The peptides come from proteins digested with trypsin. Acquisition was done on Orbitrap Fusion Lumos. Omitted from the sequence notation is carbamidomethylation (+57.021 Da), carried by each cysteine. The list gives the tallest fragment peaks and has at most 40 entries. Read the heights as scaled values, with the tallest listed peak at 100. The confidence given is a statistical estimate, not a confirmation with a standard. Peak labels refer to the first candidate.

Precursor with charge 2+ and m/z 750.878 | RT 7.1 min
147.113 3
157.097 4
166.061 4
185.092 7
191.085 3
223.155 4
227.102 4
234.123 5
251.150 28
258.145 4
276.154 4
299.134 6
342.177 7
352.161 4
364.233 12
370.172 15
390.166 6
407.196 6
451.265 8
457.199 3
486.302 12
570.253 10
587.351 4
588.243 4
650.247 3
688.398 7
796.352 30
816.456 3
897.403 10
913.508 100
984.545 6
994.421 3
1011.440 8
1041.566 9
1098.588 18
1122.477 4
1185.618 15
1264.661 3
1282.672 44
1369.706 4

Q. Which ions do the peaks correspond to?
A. {"y4": 486.302, "y5 +T": 587.351, "y6 +T": 688.398, "y7 +Q": 816.456, "y8 +P": 913.508, "y9 +A": 984.545, "y10 +G": 1041.566, "y11 +G": 1098.588, "y12 +S": 1185.618, "y13 +P": 1282.672, "y14 +S": 1369.706, "b7": 588.243, "y13-H2O": 1264.661, "a2": 191.085, "internal-SP-CO": 157.097, "internal-SP": 185.092, "internal-PSGG": 299.134, "internal-PSGGA": 370.172}

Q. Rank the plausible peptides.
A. MSPSGGAPQTTPTLR
Probability correct: 99%

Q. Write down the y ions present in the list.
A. y4, y5, y6, y7, y8, y9, y10, y11, y12, y13 and y14.